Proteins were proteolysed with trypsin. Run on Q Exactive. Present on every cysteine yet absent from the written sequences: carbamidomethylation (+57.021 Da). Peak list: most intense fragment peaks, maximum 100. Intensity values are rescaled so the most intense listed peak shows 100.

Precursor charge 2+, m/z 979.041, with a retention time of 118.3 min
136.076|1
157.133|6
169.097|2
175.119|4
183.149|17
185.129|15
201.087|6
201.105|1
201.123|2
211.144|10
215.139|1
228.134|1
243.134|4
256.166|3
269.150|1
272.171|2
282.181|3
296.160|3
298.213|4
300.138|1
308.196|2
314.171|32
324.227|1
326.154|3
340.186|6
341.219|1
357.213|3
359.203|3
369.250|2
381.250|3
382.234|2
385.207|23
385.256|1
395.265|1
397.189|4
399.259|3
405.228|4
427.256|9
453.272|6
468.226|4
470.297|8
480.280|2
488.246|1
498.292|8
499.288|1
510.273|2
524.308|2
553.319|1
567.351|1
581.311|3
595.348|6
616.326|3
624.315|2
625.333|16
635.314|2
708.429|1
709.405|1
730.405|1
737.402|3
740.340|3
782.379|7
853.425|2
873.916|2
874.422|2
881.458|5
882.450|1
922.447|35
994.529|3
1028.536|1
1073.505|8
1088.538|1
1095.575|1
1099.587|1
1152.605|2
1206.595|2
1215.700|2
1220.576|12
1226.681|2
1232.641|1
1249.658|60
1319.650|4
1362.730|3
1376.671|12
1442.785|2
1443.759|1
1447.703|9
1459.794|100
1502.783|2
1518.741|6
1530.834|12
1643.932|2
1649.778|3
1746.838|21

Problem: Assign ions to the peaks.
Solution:
| m/z | ion |
|---|---|
| 175.12 | y1 |
| 272.17 | y2 |
| 359.20 | y3 |
| 488.25 | y4 |
| 635.31 | y5 |
| 782.38 | y6 |
| 881.46 | y7 |
| 994.53 | y8 |
| 1095.58 | y9 |
| 1152.61 | y10 |
| 1249.66 | y11 |
| 625.33 | y11++ |
| 1362.73 | y12 |
| 1459.79 | y13 |
| 730.41 | y13++ |
| 1530.83 | y14 |
| 185.13 | b2 |
| 314.17 | b3 |
| 427.26 | b4 |
| 498.29 | b5 |
| 595.35 | b6 |
| 708.43 | b7 |
| 1232.64 | y11-NH3 |
| 616.33 | y11-H2O++ |
| 296.16 | b3-H2O |
| 480.28 | b5-H2O |
| 157.13 | a2 |
| 399.26 | a4 |
| 470.30 | a5 |
| 567.35 | a6 |
| 169.10 | AP internal |
| 183.15 | PI-CO internal |
| 201.09 | AE internal |
| 211.14 | PI internal |
| 215.14 | TL internal |
| 243.13 | EL internal |
| 282.18 | LAP internal |
| 308.20 | PIP internal |
| 385.21 | AELA internal |
| 395.27 | LAPI internal |

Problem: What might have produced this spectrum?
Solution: LAELAPIPGTLVFFESPR [0.99]

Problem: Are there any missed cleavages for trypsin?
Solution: Missed sites: 0.